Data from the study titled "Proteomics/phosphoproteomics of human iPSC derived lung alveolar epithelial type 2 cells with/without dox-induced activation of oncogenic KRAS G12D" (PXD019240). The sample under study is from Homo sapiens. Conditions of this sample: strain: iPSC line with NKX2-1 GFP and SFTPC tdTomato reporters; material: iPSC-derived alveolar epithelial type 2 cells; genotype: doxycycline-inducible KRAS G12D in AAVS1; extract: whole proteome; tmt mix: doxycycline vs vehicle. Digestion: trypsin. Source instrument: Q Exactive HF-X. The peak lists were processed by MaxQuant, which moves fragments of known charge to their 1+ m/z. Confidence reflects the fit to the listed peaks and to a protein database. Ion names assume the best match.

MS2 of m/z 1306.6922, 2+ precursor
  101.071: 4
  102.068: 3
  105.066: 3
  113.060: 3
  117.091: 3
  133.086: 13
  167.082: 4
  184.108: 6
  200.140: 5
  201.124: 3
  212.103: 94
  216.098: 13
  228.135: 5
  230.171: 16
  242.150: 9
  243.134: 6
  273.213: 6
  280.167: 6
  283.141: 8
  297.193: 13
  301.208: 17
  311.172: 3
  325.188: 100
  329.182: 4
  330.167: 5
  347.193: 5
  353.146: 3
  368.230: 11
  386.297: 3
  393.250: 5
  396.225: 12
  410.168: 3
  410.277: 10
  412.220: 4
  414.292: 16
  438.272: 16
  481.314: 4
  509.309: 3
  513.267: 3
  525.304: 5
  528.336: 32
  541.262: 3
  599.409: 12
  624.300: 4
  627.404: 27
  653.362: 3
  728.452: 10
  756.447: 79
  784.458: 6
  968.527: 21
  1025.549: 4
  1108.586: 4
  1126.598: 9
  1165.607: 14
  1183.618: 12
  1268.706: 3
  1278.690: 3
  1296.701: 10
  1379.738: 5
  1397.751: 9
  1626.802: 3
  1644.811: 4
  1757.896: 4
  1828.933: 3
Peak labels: 325.188 = int. PNI, 212.103 = int. PN, 756.447 = b5, 528.336 = b3, 627.404 = b4, 968.527 = b7, 301.208 = b1, 438.272 = int. PNII, 230.171 = cleaved tag, 414.292 = b2, 1165.607 = b10-H2O, 216.098 = int. SQ, 396.225 = int. LAPN, 1183.618 = b10, 599.409 = a4, 1296.701 = b11, 728.452 = a5, 1397.751 = b12, 1126.598 = b9, 242.150 = y2-H2O, 283.141 = int. APN, 184.108 = int. PN-CO, 243.134 = y2-NH3, 784.458 = y7, 273.213 = a1, 228.135 = int. LN, 347.193 = y3, 200.140 = int. LN-CO, 525.304 = int. PNIIS, 1379.738 = b12-H2O, 330.167 = y3-NH3, 1108.586 = b9-H2O, 1644.811 = b14, 1757.896 = b15, 1025.549 = b8, 329.182 = y3-H2O, 101.071 = Imm-Q, 386.297 = a2, 1626.802 = b14-H2O, 541.262 = int. PDGTGL, 653.362 = int. PNIISQ, 1828.933 = b16, 201.124 = int. SL, 1278.690 = b11-H2O, 1268.706 = a11
Best candidate: [TMT6plex]-ALNVEPDGTGLTC[Carbamidomethyl]SLAPNIISQL
Chance of being right: 0.99
Theoretical neutral mass: 2611.3730 Da; Matched intensity: 86%; Bond coverage: 15 of 22; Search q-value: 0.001; Protein: Peroxiredoxin-5, mitochondrial (PRDX5, P30044); Measured neutral mass: 2611.370 Da; Order not fixed by the main ion series: P6-D7, C13-S14, P17-I20, S21-L23